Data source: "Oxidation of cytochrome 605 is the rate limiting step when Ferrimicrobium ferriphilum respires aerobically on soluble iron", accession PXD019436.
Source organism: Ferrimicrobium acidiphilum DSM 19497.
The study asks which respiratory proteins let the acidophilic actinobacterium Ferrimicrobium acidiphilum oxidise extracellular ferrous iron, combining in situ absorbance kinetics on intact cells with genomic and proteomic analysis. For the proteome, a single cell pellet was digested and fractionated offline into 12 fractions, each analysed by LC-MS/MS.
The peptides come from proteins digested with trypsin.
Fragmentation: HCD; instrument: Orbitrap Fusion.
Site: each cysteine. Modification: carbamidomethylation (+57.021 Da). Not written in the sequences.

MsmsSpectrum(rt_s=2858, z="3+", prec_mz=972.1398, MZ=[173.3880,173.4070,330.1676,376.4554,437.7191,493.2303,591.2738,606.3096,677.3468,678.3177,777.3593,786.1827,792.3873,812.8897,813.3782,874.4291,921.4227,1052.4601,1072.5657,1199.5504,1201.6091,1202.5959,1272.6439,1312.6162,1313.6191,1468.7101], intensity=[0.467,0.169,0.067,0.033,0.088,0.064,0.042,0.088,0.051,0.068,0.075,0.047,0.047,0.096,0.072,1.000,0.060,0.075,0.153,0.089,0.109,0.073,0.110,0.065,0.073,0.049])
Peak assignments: b3 at 330.1676; y8++ at 437.7191; b4 at 493.2303; y5 at 591.2738; b5 at 606.3096; b6 at 677.3468; y6 at 678.3177; b7 at 792.3873; y8 at 874.4291; b8 at 921.4227; b9 at 1052.4601; y10 at 1072.5657; b10 at 1199.5504; y11 at 1201.6091; y23-H2O++ at 1202.5959; y12 at 1272.6439; b11 at 1312.6162; b11 isotope at 1313.6191
ID: TDLYLADEMFITGTAAEVVPVSSVDDR
Estimated probability: 0.99
Calculated mass: 2913.3954 Da; Explained intensity: 70%; Bonds covered: 15 of 26; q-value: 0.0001; From protein: Branched-chain-amino-acid aminotransferase (ilvE2, A0A0D8FYL4); Species: Ferrimicrobium acidiphilum; Precursor neutral mass: 2913.398 Da